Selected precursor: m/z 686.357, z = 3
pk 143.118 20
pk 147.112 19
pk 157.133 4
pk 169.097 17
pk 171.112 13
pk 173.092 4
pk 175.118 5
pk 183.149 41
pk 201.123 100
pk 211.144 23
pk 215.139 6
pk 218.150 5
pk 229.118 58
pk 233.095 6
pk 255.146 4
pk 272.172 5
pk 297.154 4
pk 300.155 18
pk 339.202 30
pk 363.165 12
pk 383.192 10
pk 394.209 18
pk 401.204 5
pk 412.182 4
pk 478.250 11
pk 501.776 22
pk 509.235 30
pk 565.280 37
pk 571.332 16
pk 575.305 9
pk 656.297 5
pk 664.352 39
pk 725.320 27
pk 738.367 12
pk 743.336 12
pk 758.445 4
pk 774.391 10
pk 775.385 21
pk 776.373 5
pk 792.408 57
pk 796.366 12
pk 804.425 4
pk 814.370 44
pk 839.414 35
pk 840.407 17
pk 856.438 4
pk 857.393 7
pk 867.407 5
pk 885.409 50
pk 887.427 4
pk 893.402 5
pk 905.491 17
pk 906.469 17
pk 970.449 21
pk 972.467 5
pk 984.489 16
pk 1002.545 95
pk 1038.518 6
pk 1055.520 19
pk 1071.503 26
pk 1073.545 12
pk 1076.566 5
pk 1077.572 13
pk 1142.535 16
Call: GLPPAQDFSAAPIQVSTTEK, 0.90
Calculated monoisotopic mass: 2056.0477 Da | Intensity explained: 40% | Bonds covered: 8 of 19 | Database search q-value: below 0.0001 | From protein: DNA-directed RNA polymerase I subunit RPA14 (RPA14, P50106) | Protein positions: 98-117 | Neutral mass: 2056.049 Da | Residues whose order the peaks leave open: G1-L2, P3-A11, T17-E19
Annotated peaks: {"y1 +K": 147.112, "y4 +TTE": 478.250, "y5 +S": 565.280, "y6 +V": 664.352, "y7 +Q": 792.408, "y8 +I": 905.491, "y9 +P": 1002.545, "y9 2+": 501.776, "b2 +GL": 171.112, "b11": 1055.520, "y7-H2O": 774.391, "y7-NH3": 775.385, "y14-H2O 2+": 738.367, "a2": 143.118, "int. PAQ": 297.154, "int. PIQ": 339.202, "int. PPAQ": 394.209, "int. PAQD": 412.182, "int. PPAQD": 509.235}
Looks chimeric with: DLATMTYEEVAK [z=2] - y2 218.150, b2 229.118, b3 300.155, b4 401.204, y5 575.305, y7 839.414, y8 970.449, y9 1071.503, y10 1142.535

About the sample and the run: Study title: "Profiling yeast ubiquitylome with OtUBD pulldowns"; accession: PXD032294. Source organism: Saccharomyces cerevisiae. Proteins were digested with trypsin. Instrument = Q Exactive.